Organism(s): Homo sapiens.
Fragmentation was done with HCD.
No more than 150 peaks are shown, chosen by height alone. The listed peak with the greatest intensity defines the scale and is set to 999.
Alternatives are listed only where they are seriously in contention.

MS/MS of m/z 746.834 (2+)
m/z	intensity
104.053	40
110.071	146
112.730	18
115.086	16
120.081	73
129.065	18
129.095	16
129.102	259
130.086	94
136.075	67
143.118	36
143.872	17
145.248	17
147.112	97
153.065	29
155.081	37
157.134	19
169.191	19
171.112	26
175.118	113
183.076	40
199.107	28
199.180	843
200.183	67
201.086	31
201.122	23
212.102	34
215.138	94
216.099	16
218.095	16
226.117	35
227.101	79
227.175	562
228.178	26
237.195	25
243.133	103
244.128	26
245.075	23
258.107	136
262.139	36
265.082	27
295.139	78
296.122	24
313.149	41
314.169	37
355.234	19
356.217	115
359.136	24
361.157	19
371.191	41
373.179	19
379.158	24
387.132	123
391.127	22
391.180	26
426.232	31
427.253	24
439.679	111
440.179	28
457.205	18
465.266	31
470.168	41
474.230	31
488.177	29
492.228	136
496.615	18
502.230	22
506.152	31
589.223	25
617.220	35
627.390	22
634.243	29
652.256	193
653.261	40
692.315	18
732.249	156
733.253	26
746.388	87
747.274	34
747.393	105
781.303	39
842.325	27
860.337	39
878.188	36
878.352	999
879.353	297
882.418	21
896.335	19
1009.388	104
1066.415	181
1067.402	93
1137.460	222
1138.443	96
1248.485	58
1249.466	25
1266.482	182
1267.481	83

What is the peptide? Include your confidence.
LLEAGMPEC(cam)TEDK 99%

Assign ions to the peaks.
104.053 -> M immonium, 129.065 -> internal-AG, 129.102 -> y1-H2O, 130.086 -> y1-NH3, 147.112 -> y1, 183.076 -> internal-EA-H2O, 199.107 -> internal-PE-CO, 199.180 -> a2, 200.183 -> a2 M+1, 201.086 -> internal-EA, 215.138 -> internal-LE-CO, 227.101 -> internal-PE, 227.175 -> b2, 228.178 -> b2 M+1, 243.133 -> internal-LE, 244.128 -> y2-H2O, 245.075 -> internal-ED, 258.107 -> internal-EAG, 262.139 -> y2, 314.169 -> internal-LEA, 356.217 -> b3, 371.191 -> internal-LEAG, 387.132 -> internal-PEC(cam), 391.127 -> internal-EC(cam)T, 391.180 -> y3, 427.253 -> b4, 439.679 -> y7²⁺, 440.179 -> y7²⁺ M+1, 488.177 -> internal-PEC(cam)T, 492.228 -> y4, 506.152 -> internal-C(cam)TED, 617.220 -> internal-PEC(cam)TE, 634.243 -> y5-H2O, 652.256 -> y5, 653.261 -> y5 M+1, 732.249 -> internal-PEC(cam)TED, 733.253 -> internal-PEC(cam)TED M+1, 781.303 -> y6, 860.337 -> y7-H2O, 878.352 -> y7, 879.353 -> y7 M+1, 1009.388 -> y8, 1066.415 -> y9, 1137.460 -> y10, 1248.485 -> y11-H2O, 1249.466 -> y11-NH3, 1266.482 -> y11, 1267.481 -> y11 M+1